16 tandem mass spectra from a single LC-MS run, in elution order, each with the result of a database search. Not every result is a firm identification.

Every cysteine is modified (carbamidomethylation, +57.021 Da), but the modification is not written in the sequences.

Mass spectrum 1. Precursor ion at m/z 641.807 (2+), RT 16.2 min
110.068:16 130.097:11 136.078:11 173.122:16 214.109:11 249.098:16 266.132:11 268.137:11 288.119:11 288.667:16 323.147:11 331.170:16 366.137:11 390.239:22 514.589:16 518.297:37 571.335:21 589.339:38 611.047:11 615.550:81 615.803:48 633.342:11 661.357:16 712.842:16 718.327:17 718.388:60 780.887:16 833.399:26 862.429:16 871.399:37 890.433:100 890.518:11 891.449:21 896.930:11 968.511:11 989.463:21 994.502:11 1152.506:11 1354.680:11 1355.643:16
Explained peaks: nothing assigned
Best match: unassigned
Measured neutral mass: 1281.599 Da

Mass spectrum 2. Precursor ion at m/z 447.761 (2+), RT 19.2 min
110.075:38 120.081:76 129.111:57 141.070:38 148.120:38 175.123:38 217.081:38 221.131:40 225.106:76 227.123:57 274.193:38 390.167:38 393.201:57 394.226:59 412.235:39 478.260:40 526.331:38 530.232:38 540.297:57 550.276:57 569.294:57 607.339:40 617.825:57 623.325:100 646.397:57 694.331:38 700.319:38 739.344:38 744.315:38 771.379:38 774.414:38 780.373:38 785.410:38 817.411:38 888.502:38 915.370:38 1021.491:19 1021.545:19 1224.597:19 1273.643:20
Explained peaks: nothing assigned
Best match: no peptide assigned
Measured neutral mass: 893.507 Da

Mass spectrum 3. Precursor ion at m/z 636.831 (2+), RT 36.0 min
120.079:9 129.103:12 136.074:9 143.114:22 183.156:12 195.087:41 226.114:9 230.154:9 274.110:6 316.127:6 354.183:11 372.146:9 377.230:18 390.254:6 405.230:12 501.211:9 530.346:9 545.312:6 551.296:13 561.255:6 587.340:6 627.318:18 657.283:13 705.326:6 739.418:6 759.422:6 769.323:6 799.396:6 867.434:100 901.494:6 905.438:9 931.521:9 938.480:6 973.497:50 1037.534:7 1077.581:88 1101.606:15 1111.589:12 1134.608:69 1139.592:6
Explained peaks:
759.422 y6
1101.606 y10
551.296 y10++
627.318 b7
129.103 y1-H2O
Best match: NGGGEVLREDVK
Est. probability: 20%
Could also be: HGPIPLSTYMR via the M+1 peak (10%)
Measured neutral mass: 1271.647 Da

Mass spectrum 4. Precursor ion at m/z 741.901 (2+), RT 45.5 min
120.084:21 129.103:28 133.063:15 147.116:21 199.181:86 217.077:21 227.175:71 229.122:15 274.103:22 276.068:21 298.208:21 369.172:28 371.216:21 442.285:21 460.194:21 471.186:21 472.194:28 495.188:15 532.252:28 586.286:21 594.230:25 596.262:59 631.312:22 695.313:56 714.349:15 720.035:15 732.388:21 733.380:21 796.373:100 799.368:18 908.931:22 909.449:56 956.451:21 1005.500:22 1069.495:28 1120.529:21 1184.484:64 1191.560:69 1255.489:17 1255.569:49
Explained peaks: nothing assigned
Best match: not identified
Measured neutral mass: 1481.787 Da

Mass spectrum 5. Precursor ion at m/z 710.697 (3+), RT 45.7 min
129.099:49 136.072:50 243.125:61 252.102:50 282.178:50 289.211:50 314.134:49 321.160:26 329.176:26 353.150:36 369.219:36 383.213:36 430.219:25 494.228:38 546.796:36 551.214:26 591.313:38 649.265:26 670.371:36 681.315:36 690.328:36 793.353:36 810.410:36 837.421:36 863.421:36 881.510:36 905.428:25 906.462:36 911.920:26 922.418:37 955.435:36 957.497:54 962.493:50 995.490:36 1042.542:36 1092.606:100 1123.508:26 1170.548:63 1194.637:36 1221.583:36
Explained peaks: nothing assigned
Best match: unassigned
Measured neutral mass: 2129.069 Da

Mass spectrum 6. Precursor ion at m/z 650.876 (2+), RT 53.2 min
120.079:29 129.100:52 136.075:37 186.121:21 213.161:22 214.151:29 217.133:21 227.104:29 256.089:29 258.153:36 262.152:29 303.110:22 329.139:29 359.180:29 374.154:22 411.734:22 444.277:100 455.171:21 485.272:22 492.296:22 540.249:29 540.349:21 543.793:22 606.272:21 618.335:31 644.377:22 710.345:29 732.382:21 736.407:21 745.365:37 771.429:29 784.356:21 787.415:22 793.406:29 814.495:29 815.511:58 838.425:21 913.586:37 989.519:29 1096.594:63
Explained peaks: nothing assigned
Best match: no peptide assigned
Measured neutral mass: 1299.737 Da

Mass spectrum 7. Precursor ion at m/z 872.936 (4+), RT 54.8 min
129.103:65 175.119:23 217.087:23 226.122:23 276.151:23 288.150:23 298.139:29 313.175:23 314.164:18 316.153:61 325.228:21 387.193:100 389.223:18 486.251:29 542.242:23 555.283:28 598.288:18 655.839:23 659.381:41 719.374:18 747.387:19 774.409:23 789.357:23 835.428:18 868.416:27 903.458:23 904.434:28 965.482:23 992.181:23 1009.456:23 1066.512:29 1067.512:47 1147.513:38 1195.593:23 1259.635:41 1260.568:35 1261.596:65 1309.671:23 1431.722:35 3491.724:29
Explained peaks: nothing assigned
Best match: not identified
Measured neutral mass: 3487.715 Da

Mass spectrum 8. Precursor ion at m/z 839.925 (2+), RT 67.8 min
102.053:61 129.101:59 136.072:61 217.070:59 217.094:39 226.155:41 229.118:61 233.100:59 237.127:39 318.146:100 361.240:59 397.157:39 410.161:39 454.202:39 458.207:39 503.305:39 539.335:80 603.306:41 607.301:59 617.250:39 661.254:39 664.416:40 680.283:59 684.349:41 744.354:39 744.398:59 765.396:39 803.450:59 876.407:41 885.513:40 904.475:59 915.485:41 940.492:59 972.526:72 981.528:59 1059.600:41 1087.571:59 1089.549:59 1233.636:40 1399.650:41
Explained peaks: nothing assigned
Best match: unassigned
Measured neutral mass: 1677.835 Da

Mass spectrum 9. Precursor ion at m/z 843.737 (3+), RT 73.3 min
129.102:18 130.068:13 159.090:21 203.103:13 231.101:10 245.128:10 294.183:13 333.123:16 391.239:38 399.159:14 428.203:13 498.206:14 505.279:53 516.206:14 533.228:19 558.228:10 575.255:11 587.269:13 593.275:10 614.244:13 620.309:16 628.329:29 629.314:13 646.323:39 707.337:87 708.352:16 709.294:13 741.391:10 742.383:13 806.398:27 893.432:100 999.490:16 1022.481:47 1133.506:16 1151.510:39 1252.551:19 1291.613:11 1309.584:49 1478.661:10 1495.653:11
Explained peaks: nothing assigned
Best match: no peptide assigned
Measured neutral mass: 2528.189 Da

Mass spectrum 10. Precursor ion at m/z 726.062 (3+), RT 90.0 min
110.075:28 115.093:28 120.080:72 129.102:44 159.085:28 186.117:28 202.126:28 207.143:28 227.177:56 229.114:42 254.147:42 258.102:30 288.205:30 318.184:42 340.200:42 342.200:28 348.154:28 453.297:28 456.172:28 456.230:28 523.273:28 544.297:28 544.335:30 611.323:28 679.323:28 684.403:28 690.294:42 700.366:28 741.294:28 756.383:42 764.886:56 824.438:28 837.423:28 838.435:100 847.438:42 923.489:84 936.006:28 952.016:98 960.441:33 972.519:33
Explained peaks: nothing assigned
Best match: none found
Measured neutral mass: 2175.164 Da

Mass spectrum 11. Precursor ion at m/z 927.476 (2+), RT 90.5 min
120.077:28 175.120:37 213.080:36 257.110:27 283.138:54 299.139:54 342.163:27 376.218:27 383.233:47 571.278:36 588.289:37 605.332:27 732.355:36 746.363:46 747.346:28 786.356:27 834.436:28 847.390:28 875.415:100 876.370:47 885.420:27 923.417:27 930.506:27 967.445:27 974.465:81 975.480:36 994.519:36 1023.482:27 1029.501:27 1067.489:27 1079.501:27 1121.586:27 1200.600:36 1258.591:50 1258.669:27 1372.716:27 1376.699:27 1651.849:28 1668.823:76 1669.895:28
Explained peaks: nothing assigned
Best match: unidentified
Measured neutral mass: 1852.937 Da

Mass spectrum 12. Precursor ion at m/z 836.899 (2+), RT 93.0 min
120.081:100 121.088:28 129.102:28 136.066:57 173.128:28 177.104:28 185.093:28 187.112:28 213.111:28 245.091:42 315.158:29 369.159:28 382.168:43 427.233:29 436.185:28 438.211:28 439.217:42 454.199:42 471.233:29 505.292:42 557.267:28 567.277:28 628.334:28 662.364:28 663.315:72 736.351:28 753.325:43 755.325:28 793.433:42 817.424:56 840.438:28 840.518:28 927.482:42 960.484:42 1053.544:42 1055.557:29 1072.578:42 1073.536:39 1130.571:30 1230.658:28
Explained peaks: nothing assigned
Best match: unidentified
Measured neutral mass: 1671.783 Da

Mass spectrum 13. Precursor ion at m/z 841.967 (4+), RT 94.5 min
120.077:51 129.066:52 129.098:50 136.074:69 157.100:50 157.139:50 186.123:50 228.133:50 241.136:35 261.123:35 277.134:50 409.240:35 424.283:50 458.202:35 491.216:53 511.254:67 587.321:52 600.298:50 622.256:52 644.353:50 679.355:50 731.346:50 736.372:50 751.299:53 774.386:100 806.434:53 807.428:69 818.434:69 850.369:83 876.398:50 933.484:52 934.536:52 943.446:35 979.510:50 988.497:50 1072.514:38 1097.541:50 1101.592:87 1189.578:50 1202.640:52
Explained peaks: nothing assigned
Best match: none found
Measured neutral mass: 3363.839 Da

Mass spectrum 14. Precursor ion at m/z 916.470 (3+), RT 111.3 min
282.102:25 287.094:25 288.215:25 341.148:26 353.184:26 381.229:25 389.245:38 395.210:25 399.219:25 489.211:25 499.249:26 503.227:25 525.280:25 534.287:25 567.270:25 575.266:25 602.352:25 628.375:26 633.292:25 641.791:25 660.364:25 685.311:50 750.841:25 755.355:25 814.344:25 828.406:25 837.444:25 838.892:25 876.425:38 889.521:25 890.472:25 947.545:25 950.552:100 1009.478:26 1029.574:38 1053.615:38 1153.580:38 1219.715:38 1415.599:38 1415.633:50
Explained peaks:
389.245 y3 +TLR
837.444 y7
1219.715 y11
1415.599 b13
641.791 b12-H2O++
Best match: RVQDDAEDQTAADLAVVLFETATLR
Est. probability: 55%
Could also be: none
Measured neutral mass: 2746.388 Da

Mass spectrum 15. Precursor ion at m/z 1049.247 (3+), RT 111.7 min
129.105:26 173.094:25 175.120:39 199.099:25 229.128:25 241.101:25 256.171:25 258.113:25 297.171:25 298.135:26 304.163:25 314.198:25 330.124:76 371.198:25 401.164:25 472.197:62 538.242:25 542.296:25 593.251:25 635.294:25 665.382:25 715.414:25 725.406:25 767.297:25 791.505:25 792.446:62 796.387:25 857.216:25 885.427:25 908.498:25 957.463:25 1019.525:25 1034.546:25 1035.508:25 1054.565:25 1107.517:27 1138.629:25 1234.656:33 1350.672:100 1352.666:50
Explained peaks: nothing assigned
Best match: unassigned
Measured neutral mass: 3144.719 Da

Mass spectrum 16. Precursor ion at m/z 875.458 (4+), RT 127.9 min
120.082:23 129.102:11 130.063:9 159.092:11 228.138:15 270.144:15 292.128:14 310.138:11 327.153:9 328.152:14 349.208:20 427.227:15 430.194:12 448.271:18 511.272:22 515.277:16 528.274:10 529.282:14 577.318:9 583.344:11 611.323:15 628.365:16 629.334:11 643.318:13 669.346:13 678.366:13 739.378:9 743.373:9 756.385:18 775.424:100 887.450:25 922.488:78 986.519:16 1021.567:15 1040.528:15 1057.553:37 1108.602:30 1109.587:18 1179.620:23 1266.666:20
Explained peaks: nothing assigned
Best match: no reliable match
Measured neutral mass: 3497.803 Da

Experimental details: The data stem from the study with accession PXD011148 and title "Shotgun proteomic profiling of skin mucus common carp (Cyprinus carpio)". The sample derives from Cyprinus carpio. The study examines how common carp skin mucus proteins change after exposure to the ciliate parasite Ichthyophthirius multifiliis. Fish were exposed by cohabitation with naturally infected gourami, and their skin mucus was sampled at 1 and 9 days post-exposure, alongside non-exposed controls (3 fish per group). Mucus solubilized in urea/thiourea/CHAPS lysis buffer, sonicated; 1D SDS-PAGE, silver staining, in-gel trypsin digestion; nano-LC on a 25 cm PepMap C18 column, TripleTOF 5600+ with IDA library runs and SWATH quantification. Conditions of this sample: material: skin mucus; treatment: Ichthyophthirius multifiliis exposure by cohabitation; time: 1 day post-exposure; group: exposed 1 day. Digestion: trypsin. Data acquired on TripleTOF 5600.